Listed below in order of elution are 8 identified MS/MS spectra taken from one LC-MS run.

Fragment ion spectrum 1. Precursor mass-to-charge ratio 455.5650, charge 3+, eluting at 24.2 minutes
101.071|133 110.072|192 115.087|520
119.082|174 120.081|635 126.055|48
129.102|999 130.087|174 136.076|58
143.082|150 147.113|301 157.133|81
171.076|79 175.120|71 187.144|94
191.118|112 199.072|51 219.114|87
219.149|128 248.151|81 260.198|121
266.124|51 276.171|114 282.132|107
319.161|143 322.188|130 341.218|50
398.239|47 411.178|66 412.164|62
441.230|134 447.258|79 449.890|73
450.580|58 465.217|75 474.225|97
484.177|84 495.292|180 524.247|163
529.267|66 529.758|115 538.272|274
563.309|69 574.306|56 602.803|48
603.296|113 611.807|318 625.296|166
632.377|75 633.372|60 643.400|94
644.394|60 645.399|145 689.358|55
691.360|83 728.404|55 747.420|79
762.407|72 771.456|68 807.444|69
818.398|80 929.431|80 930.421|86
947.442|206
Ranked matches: {"[+43.0058]-VFKEENQKGDK": 0.99}
Mods: carbamylation on the N-terminus | Chemical formula: C58H93N17O21 | Taxon: Homo sapiens | Precursor neutral mass: 1363.673 Da | Order taken from the database: N6-Q7, G9-D10
Fragment ions: 147.113 -> y1 | 319.161 -> y3 | 447.258 -> y4 | 689.358 -> y6 | 818.398 -> y7 | 947.442 -> y8 | 474.225 -> y8++ | 538.272 -> y9++ | 611.807 -> y10++ | 143.082 -> b1 | 129.102 -> y1-H2O | 130.087 -> y1-NH3 | 929.431 -> y8-H2O | 930.421 -> y8-NH3 | 465.217 -> y8-H2O++ | 529.758 -> y9-NH3++ | 602.803 -> y10-H2O++ | 603.296 -> y10-NH3++ | 115.087 -> a1 | 449.890 -> prec-NH3+++ | 276.171 -> internal FK | 101.071 -> imm Q | 120.081 -> imm F

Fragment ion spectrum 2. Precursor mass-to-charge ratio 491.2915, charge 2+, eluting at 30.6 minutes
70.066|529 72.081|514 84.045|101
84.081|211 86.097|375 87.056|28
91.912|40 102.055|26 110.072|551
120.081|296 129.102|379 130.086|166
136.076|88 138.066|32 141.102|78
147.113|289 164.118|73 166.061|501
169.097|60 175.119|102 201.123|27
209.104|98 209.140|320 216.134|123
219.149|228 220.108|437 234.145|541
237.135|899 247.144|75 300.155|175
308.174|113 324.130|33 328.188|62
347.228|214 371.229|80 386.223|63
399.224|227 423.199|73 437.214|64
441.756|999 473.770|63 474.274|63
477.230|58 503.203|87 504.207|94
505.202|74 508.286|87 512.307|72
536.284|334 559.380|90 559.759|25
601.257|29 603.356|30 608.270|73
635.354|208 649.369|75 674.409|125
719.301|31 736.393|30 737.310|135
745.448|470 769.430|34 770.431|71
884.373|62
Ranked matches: {"VHADLVISK": 0.99}
Mods: none | Chemical formula: C44H76N12O13 | Taxon: Homo sapiens | Precursor neutral mass: 980.568 Da | Order taken from the database: none
Fragment ions: 147.113 -> y1 | 234.145 -> y2 | 347.228 -> y3 | 559.380 -> y5 | 674.409 -> y6 | 745.448 -> y7 | 441.756 -> y8++ | 237.135 -> b2 | 308.174 -> b3 | 423.199 -> b4 | 536.284 -> b5 | 635.354 -> b6 | 129.102 -> y1-H2O | 130.086 -> y1-NH3 | 216.134 -> y2-H2O | 209.140 -> a2 | 508.286 -> a5 | 201.123 -> internal IS | 209.104 -> internal HA | 300.155 -> internal ADL | 324.130 -> internal HAD | 328.188 -> internal DLV | 399.224 -> internal ADLV | 437.214 -> internal HADL | 72.081 -> imm V | 84.081 -> imm K-NH3 | 86.097 -> imm L/I | 110.072 -> imm H

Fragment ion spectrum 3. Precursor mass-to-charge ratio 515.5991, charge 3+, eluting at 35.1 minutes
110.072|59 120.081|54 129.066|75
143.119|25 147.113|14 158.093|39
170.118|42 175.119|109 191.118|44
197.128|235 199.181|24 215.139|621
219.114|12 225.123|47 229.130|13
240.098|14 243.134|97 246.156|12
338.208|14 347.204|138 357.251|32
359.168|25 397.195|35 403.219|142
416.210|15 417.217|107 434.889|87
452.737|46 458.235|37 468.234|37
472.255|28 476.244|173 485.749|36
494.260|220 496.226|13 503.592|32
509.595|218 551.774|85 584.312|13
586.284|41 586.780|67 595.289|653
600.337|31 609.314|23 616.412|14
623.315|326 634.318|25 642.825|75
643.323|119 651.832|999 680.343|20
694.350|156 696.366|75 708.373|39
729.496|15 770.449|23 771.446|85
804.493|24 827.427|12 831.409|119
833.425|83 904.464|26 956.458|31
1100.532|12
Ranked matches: {"EILSDRHAFETAR": 0.99}
Mods: none | Chemical formula: C66H105N21O22 | Taxon: Homo sapiens | Precursor neutral mass: 1543.775 Da | Order taken from the database: none
Fragment ions: 175.119 -> y1 | 246.156 -> y2 | 347.204 -> y3 | 476.244 -> y4 | 623.315 -> y5 | 694.350 -> y6 | 831.409 -> y7 | 416.210 -> y7++ | 494.260 -> y8++ | 551.774 -> y9++ | 595.289 -> y10++ | 397.195 -> y10+++ | 651.832 -> y11++ | 434.889 -> y11+++ | 708.373 -> y12++ | 243.134 -> b2 | 158.093 -> y1-NH3 | 229.130 -> y2-NH3 | 458.235 -> y4-H2O | 485.749 -> y8-NH3++ | 586.284 -> y10-H2O++ | 586.780 -> y10-NH3++ | 642.825 -> y11-H2O++ | 643.323 -> y11-NH3++ | 225.123 -> b2-H2O | 338.208 -> b3-H2O | 696.366 -> b6-H2O | 833.425 -> b7-H2O | 417.217 -> b7-H2O++ | 904.464 -> b8-H2O | 452.737 -> b8-H2O++ | 215.139 -> a2 | 509.595 -> prec-H2O+++ | 191.118 -> internal AF-CO | 219.114 -> internal AF | 359.168 -> internal SDR | 472.255 -> internal LSDR | 496.226 -> internal SDRH | 110.072 -> imm H | 120.081 -> imm F

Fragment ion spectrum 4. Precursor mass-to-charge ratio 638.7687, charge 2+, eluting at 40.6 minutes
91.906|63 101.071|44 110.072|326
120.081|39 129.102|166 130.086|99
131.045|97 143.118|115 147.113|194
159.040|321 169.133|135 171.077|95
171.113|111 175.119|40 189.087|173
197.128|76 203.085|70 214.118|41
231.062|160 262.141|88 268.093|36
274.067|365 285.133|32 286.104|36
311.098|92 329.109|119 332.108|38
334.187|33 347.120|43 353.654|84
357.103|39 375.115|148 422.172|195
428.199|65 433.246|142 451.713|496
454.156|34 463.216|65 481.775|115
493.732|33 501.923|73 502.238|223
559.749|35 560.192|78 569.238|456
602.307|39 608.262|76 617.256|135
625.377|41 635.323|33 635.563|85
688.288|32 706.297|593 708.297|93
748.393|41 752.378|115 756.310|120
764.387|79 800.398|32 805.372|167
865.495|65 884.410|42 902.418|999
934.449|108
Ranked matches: {"[+43.0058]-DDTPVHFC[+57.0215]DK": 0.99}
Mods: carbamylation on the N-terminus and carbamidomethylation on C8 | Chemical formula: C53H77N15O20S | Taxon: Homo sapiens | Precursor neutral mass: 1275.523 Da | Order taken from the database: none
Fragment ions: 147.113 -> y1 | 262.141 -> y2 | 422.172 -> y3 | 569.238 -> y4 | 706.297 -> y5 | 353.654 -> y5++ | 805.372 -> y6 | 902.418 -> y7 | 451.713 -> y7++ | 502.238 -> y8++ | 559.749 -> y9++ | 159.040 -> b1 | 274.067 -> b2 | 375.115 -> b3 | 708.297 -> b6 | 129.102 -> y1-H2O | 130.086 -> y1-NH3 | 688.288 -> y5-H2O | 884.410 -> y7-H2O | 357.103 -> b3-H2O | 454.156 -> b4-H2O | 131.045 -> a1 | 347.120 -> a3 | 169.133 -> internal PV-CO | 197.128 -> internal PV | 285.133 -> internal HF | 334.187 -> internal PVH | 560.192 -> internal HFC[+57.0215]D | 756.310 -> internal PVHFC[+57.0215]D | 110.072 -> imm H | 120.081 -> imm F

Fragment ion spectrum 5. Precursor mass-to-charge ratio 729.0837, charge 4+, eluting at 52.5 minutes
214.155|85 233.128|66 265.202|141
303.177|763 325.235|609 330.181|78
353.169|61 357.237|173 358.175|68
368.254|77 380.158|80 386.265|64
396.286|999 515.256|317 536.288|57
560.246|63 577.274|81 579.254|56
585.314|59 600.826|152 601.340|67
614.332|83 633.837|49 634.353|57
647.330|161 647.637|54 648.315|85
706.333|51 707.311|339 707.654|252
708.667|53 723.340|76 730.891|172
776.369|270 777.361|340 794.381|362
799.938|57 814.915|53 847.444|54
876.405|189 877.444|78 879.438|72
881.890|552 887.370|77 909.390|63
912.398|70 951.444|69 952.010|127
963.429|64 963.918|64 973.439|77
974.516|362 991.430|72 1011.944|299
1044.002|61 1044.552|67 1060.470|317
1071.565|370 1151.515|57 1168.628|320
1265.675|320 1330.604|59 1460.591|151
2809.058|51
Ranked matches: {"QGPGGPTQAPPYPGMNRTDDMMVPDQR": 0.90}
Mods: none | Chemical formula: C121H189N37O41S3 | Taxon: Homo sapiens | Precursor neutral mass: 2912.306 Da | Order taken from the database: Q1-Q8, P13-D19, P24-D25, Q26-R27
Fragment ions: 303.177 -> y2 | 515.256 -> y4 | 614.332 -> y5 | 876.405 -> y7 | 991.430 -> y8 | 881.890 -> y15++ | 963.429 -> y16++ | 1011.944 -> y17++ | 1060.470 -> y18++ | 707.311 -> y18+++ | 723.340 -> b8 | 794.381 -> b9 | 1151.515 -> y20-NH3++ | 380.158 -> b5-NH3 | 577.274 -> b7-H2O | 776.369 -> b9-H2O | 777.361 -> b9-NH3 | 358.175 -> internal PPY

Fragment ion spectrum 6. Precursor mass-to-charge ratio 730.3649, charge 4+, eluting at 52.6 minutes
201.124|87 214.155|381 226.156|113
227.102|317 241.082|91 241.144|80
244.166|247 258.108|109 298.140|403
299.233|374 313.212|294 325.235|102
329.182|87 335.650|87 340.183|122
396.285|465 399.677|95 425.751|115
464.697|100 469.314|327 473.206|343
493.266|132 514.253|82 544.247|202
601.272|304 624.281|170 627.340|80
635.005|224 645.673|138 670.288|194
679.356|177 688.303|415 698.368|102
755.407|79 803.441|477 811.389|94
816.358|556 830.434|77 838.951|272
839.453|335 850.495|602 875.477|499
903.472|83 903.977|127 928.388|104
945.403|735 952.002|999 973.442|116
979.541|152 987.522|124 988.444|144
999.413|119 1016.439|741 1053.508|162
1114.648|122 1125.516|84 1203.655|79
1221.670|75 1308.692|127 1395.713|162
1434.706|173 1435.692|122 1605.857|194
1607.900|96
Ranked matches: {"[+43.0058]-TRQDGSQEAPEAPLSSELEPFHPKPK": 0.99}
Mods: carbamylation on the N-terminus | Chemical formula: C126H196N36O44 | Taxon: Homo sapiens | Precursor neutral mass: 2917.430 Da | Order taken from the database: T1-D4, P13-L14, E17-L18, P20-H22, P23-K24, P25-K26
Fragment ions: 244.166 -> y2 | 469.314 -> y4 | 850.495 -> y7 | 425.751 -> y7++ | 979.541 -> y8 | 1221.670 -> y10 | 1308.692 -> y11 | 1395.713 -> y12 | 698.368 -> y12++ | 1605.857 -> y14 | 803.441 -> y14++ | 838.951 -> y15++ | 903.472 -> y16++ | 952.002 -> y17++ | 635.005 -> y17+++ | 987.522 -> y18++ | 544.247 -> b4 | 601.272 -> b5 | 688.303 -> b6 | 816.358 -> b7 | 945.403 -> b8 | 473.206 -> b8++ | 1016.439 -> b9 | 226.156 -> y2-H2O | 1203.655 -> y10-H2O | 830.434 -> y15-NH3++ | 670.288 -> b6-H2O | 335.650 -> b6-H2O++ | 399.677 -> b7-H2O++ | 464.697 -> b8-NH3++ | 999.413 -> b9-NH3 | 988.444 -> a9 | 201.124 -> internal LS | 227.102 -> internal PE | 258.108 -> internal QE | 298.140 -> internal EAP | 514.253 -> internal PLSSE | 627.340 -> internal PLSSEL | 839.453 -> y15++ isotope | 903.977 -> y16++ isotope

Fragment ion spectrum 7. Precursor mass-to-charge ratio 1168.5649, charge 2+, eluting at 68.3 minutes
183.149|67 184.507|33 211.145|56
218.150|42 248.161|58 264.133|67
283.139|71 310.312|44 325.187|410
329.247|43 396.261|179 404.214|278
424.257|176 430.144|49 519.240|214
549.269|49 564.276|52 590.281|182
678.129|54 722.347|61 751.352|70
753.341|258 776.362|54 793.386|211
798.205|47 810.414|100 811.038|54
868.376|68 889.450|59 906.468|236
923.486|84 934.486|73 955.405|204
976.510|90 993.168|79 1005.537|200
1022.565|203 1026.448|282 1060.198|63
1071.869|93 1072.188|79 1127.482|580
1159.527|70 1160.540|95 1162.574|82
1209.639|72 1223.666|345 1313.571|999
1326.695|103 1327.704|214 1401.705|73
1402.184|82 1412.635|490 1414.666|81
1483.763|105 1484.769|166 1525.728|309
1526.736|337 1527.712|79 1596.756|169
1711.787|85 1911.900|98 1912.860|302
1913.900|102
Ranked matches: {"PLNVSNNALVWTASDYADGEAK via the M+1 peak": 0.90}
Mods: none | Chemical formula: C102H155N27O36 | Taxon: Homo sapiens | Precursor neutral mass: 2335.115 Da (M+1 peak) | Order taken from the database: P1-L2, S5-N7, G19-E20, A21-K22
Fragment ions: 218.150 -> y2 | 404.214 -> y4 | 519.240 -> y5 | 590.281 -> y6 | 753.341 -> y7 | 868.376 -> y8 | 955.405 -> y9 | 1026.448 -> y10 | 1127.482 -> y11 | 1313.571 -> y12 | 1412.635 -> y13 | 1525.728 -> y14 | 1596.756 -> y15 | 1911.900 -> y18 | 211.145 -> b2 | 325.187 -> b3 | 424.257 -> b4 | 810.414 -> b8 | 923.486 -> b9 | 1022.565 -> b10 | 722.347 -> b7-NH3 | 793.386 -> b8-NH3 | 906.468 -> b9-NH3 | 1005.537 -> b10-NH3 | 1913.900 -> b18-H2O | 183.149 -> a2 | 396.261 -> a4 | 1526.736 -> y14 isotope

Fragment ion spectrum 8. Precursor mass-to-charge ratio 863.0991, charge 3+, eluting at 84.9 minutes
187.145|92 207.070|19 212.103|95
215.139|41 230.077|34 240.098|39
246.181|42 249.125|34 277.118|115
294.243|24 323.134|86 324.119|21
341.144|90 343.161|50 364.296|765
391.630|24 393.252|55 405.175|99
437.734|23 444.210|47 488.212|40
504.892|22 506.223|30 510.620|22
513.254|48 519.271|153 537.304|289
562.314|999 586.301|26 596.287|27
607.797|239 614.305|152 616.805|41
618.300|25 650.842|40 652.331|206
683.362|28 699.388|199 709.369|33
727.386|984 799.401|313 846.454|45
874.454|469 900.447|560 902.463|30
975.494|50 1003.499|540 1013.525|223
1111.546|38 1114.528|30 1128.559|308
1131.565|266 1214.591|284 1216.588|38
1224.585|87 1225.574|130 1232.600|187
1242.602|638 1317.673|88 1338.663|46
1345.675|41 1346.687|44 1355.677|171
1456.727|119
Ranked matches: {"RNNQTIFEQTINDLTFDGSFVK": 0.99}
Mods: none | Chemical formula: C114H175N31O38 | Taxon: Homo sapiens | Precursor neutral mass: 2586.275 Da | Order taken from the database: R1-Q4, G18-S19, V21-K22
Fragment ions: 246.181 -> y2 | 393.252 -> y3 | 537.304 -> y5 | 652.331 -> y6 | 799.401 -> y7 | 900.447 -> y8 | 1013.525 -> y9 | 1128.559 -> y10 | 1242.602 -> y11 | 1355.677 -> y12 | 1456.727 -> y13 | 513.254 -> b4 | 614.305 -> b5 | 727.386 -> b6 | 874.454 -> b7 | 437.734 -> b7++ | 1003.499 -> b8 | 1131.565 -> b9 | 1232.600 -> b10 | 616.805 -> b10++ | 1345.675 -> b11 | 1224.585 -> y11-H2O | 1225.574 -> y11-NH3 | 1338.663 -> y12-NH3 | 596.287 -> b5-H2O | 709.369 -> b6-H2O | 1114.528 -> b9-NH3 | 1214.591 -> b10-H2O | 607.797 -> b10-H2O++ | 699.388 -> a6 | 846.454 -> a7 | 187.145 -> internal TI-CO | 215.139 -> internal TI | 230.077 -> internal ND | 249.125 -> internal TF | 277.118 -> internal FE | 343.161 -> internal IND | 405.175 -> internal FEQ | 444.210 -> internal TIND | 506.223 -> internal FEQT | 1346.687 -> b11 isotope

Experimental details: Material from Homo sapiens was analysed. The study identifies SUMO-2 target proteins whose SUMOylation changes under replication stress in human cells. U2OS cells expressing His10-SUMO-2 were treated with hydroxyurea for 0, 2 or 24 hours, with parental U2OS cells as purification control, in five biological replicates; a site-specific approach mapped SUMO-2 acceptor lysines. Enzyme: trypsin. Fragmentation was done with HCD.